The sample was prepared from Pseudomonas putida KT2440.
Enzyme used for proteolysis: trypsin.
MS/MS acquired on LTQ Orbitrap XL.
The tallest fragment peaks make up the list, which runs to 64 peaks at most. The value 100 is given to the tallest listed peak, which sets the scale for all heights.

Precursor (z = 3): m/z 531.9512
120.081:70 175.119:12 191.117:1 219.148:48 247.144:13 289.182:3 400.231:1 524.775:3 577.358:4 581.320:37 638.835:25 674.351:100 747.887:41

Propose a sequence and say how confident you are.
  VFADLQEVDRVFR (prob. 0.99)

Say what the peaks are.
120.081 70 imm(F)
175.119 12 y1
191.117 1 unknown
219.148 48 a2
247.144 13 b2
289.182 3 y4++
400.231 1 unknown
524.775 3 y8++
577.358 4 y4
581.320 37 y9++
638.835 25 y10++
674.351 100 b6
747.887 41 y12++

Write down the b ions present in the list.
b2 and b6.